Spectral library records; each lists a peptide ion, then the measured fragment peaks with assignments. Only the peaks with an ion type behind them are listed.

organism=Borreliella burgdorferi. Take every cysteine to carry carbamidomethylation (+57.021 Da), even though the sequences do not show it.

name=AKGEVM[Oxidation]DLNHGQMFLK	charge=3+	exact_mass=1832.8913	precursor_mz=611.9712
110.07(8.6%) imm H
120.08(12.6%) b3-H2O(2+)
129.10(100.0%) y1-H2O
130.09(12.8%) y1-NH3
147.11(22.8%) y1
183.11(6.4%) b2-NH3
187.07(4.8%) int(GE)
200.14(9.9%) b2
260.20(12.3%) y2
286.14(3.6%) int(GEV)
407.27(4.7%) y3
643.32(3.8%) y11-CH4SO(2+)
648.80(8.1%) b12(2+)
675.32(4.2%) y11(2+)
692.86(5.3%) y12-CH4SO(2+)
714.33(5.0%) b13(2+)
723.39(15.4%) y6
724.86(4.3%) y12(2+)
725.36(4.5%) y12(2+) 13C
747.34(4.8%) b7
785.89(14.2%) y14-CH4SO(2+)
809.38(4.3%) y14-NH3(2+)
817.89(16.3%) y14(2+)
1087.57(3.8%) y9
1202.60(5.9%) y10
1285.63(4.8%) y11-CH4SO
END
Chance of being right: 99%

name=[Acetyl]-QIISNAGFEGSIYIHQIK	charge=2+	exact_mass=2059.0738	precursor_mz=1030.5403
110.07(19.3%) imm H
120.08(14.9%) imm F
129.10(40.4%) y1-H2O
130.09(24.2%) y1-NH3
147.11(29.6%) y1
242.15(14.4%) int(QI)
260.20(21.6%) y2
266.13(16.5%) int(HQ)
370.25(18.8%) y3-H2O
371.23(15.0%) y3-NH3
379.21(13.9%) int(IHQ)
525.32(84.8%) y4
638.40(29.6%) y5
801.46(46.6%) y6
1058.60(54.5%) y9
1187.64(38.6%) y10
1334.71(27.0%) y11
1391.73(100.0%) y12
1462.77(38.0%) y13
1576.81(29.5%) y14
1646.83(24.4%) y15-NH3
1663.84(92.8%) y15
1776.93(29.9%) y16
END
Chance of being right: 99%